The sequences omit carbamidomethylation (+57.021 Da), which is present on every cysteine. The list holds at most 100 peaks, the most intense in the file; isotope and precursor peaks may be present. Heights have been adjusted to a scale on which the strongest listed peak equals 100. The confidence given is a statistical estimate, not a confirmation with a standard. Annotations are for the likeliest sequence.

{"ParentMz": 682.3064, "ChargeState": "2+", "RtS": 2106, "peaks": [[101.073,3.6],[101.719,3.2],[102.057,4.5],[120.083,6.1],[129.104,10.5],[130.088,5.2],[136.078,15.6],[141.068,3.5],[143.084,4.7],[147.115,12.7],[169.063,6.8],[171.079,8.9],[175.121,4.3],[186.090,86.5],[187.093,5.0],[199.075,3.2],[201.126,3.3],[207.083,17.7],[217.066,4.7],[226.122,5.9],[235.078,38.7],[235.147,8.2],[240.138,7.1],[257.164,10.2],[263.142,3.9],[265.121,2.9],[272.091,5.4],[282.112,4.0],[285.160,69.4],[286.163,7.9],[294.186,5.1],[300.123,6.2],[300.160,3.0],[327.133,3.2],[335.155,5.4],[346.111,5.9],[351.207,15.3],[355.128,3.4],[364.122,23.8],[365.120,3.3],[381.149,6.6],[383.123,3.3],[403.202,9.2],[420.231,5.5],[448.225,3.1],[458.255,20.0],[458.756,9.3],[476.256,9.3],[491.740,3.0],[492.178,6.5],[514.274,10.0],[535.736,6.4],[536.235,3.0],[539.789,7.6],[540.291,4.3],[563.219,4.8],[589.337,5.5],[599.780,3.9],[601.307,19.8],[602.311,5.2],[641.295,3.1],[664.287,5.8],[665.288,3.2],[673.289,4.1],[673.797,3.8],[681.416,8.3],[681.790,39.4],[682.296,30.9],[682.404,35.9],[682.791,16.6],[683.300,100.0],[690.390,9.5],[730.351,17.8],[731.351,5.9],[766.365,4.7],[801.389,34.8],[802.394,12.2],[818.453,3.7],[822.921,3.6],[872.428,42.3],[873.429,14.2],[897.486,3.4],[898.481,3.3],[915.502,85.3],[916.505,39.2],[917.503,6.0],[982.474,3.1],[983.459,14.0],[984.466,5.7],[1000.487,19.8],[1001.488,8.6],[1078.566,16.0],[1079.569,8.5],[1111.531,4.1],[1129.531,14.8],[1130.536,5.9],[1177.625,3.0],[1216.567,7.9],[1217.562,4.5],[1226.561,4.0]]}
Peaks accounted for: 101.073 [Q immonium]; 102.057 [E immonium]; 120.083 [F immonium]; 129.104 [y1-H2O+]; 130.088 [y1-NH3+]; 136.078 [Y immonium]; 147.115 [y1+]; 171.079 [b2-CH4SO+]; 207.083 [a2+]; 217.066 [b2-H2O+]; 235.078 [b2+]; 294.186 [y2+]; 300.123 [b3-CH4SO+]; 346.111 [b3-H2O+]; 351.207 [y3+]; 364.122 [b3+]; 491.740 [y9-H2O++]; 492.178 [b4+]; 514.274 [y4+]; 563.219 [b5+]; 599.780 [y11-H2O++]; 601.307 [y5+]; 602.311 [y5+ isotope]; 730.351 [y6+]; 731.351 [y6+ isotope]; 801.389 [y7+]; 802.394 [y7+ isotope]; 872.428 [y8+]; 873.429 [y8+ isotope]; 982.474 [y9-H2O+]; 983.459 [y9-NH3+]; 984.466 [y9-NH3+ isotope]; 1000.487 [y9+]; 1001.488 [y9+ isotope]; 1111.531 [y10-H2O+]; 1129.531 [y10+]; 1130.536 [y10+ isotope]; 1216.567 [y11+]; 1217.562 [y11+ isotope]
Candidate: M[Oxidation]SEQAAESYGFK - very strong, 99%
Formula: C58H86N14O22S; Precursor error: +16.2 ppm; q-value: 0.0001

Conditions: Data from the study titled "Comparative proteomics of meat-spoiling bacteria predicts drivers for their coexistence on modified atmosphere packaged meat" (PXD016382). Recorded for this sample: material: bacterial cells; medium: meat simulation medium; time: exponential growth phase. The proteins had been digested by trypsin. Fragment spectra were generated by HCD and measured on Q Exactive HF-X.